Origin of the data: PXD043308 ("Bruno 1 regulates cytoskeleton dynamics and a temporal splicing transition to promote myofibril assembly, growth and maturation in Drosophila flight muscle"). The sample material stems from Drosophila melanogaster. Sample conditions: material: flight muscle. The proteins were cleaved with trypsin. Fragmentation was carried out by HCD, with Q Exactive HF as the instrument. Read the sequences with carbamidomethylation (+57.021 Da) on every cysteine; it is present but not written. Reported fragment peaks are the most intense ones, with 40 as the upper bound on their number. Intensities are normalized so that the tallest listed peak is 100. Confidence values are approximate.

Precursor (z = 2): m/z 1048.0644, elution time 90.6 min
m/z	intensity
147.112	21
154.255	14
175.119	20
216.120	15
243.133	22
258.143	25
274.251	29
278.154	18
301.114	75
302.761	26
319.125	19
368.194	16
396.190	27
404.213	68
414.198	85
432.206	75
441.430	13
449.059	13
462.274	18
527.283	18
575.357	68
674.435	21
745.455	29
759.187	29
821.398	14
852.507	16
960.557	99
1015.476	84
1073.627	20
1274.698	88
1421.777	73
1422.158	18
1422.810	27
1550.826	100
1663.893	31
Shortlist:
1. SSSGLIEFSNISQAVLAIMK (confidence 0.99)
Mods: none; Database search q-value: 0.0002; Protein's organism: Drosophila melanogaster
Explained peaks:
ion	m/z
y14	1550.83
y9	960.56
y12	1274.70
b5-H2O	414.20
b4-H2O	301.11
b5	432.21
y13	1421.78
y5	575.36
a5	404.21
y15	1663.89
y7	745.46
internal SGL	258.14
internal IE	243.13
y1	147.11
y6	674.44
y10	1073.63
b4	319.13
b6-H2O	527.28
y2	278.15
y4	462.27
b8	821.40